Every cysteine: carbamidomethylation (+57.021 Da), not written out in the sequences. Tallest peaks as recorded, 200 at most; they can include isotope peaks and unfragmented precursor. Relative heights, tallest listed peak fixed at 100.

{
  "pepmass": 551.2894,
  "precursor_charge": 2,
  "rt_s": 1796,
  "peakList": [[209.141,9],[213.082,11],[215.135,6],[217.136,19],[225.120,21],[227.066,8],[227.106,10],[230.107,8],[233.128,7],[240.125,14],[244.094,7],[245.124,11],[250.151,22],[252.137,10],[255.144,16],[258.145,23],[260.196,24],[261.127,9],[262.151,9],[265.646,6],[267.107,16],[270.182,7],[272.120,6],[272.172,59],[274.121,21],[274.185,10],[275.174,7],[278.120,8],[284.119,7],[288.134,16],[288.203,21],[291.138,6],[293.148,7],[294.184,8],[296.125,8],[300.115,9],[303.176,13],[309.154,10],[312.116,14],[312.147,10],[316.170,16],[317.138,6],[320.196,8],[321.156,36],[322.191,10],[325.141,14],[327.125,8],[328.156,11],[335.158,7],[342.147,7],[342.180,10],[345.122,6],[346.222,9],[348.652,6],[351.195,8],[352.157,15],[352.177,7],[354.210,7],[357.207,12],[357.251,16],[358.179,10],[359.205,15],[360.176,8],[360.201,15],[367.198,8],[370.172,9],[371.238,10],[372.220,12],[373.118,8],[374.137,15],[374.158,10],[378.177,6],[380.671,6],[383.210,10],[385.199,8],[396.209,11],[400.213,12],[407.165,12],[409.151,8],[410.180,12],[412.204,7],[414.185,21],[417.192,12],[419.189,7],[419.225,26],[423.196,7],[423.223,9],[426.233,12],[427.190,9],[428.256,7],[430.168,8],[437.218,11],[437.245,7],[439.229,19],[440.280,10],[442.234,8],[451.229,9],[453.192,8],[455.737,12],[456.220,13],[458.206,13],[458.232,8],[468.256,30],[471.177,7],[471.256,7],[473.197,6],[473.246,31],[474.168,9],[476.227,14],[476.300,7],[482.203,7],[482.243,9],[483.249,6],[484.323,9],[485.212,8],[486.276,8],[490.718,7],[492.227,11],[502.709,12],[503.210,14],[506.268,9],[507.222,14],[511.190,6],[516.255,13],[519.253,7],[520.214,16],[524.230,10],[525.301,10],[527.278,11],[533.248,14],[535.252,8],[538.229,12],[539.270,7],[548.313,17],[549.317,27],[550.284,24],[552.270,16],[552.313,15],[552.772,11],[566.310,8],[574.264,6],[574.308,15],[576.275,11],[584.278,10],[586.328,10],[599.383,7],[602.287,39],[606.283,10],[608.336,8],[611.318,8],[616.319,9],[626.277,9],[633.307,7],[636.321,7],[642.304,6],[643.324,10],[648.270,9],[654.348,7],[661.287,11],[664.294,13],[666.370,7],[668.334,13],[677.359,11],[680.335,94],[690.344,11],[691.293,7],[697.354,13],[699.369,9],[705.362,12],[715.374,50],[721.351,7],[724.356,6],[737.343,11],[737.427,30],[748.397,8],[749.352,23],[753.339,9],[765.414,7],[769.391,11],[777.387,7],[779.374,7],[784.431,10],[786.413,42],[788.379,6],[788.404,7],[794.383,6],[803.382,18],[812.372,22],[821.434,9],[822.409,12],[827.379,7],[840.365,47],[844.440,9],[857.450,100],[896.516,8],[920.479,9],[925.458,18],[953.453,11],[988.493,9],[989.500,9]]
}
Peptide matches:
1. LMAALENSPR, probability 99%
Modified residues: none
Molecular formula: C46H80N14O15S
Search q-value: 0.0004
Precursor neutral mass: 1100.564 Da
Residues the ladder does not order: P9-R10
Peak labels: [(272.172, "y2 +PR"), (359.205, "y3 +S"), (473.246, "y4 +N"), (602.287, "y5 +E"), (715.374, "y6 +L"), (786.413, "y7 +A"), (857.450, "y8 +A"), (988.493, "y9 +M"), (316.170, "b3 +LMA"), (255.144, "y2-NH3"), (342.180, "y3-NH3"), (456.220, "y4-NH3"), (584.278, "y5-H2O"), (769.391, "y7-NH3"), (385.199, "y7-NH3²⁺"), (611.318, "b6-H2O"), (217.136, "a2"), (274.121, "internal MAA"), (989.500, "y9 isotope")]

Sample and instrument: Sample source (organism): Arabidopsis thaliana. Sample details: extract: IgG bead affinity purification, in-gel tryptic digest. Digestion protease: trypsin. The mass spectrometer was maXis.